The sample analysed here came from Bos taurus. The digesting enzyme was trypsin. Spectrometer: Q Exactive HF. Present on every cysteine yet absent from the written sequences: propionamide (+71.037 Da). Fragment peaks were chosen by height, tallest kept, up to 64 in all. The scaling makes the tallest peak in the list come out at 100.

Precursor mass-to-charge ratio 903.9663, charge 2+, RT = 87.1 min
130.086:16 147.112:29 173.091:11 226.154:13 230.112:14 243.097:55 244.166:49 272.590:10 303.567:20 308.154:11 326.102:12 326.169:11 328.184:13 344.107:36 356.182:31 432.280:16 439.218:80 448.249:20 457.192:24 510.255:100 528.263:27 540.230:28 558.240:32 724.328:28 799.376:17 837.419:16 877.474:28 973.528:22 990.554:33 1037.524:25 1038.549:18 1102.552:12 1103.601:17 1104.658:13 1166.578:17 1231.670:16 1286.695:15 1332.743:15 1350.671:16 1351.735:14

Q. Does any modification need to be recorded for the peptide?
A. Yes, this peptide has acetylation on the N-terminus and oxidation on M12.

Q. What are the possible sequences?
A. [Acetyl]-AELTALESLIEM[Oxidation]GFPK (0.99)

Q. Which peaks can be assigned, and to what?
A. 147.112 = y1 | 244.166 = y2 | 448.249 = y4 | 724.328 = y6 | 837.419 = y7 | 1037.524 = y9 | 1166.578 = y10 | 1350.671 = y12 | 243.097 = b2 | 356.182 = b3 | 528.263 = b5 | 130.086 = y1-NH3 | 226.154 = y2-H2O | 973.528 = y9-CH4SO | 1286.695 = y12-CH4SO | 439.218 = b4-H2O | 510.255 = b5-H2O | 328.184 = a3 | 173.091 = internal TA

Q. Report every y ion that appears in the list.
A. y1, y2, y4, y6, y7, y9, y10 and y12.

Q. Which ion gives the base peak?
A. The annotation at m/z 510.255 is b5-H2O, which stands for the first 5 residues (AELTA), charge 1+ after loss of water.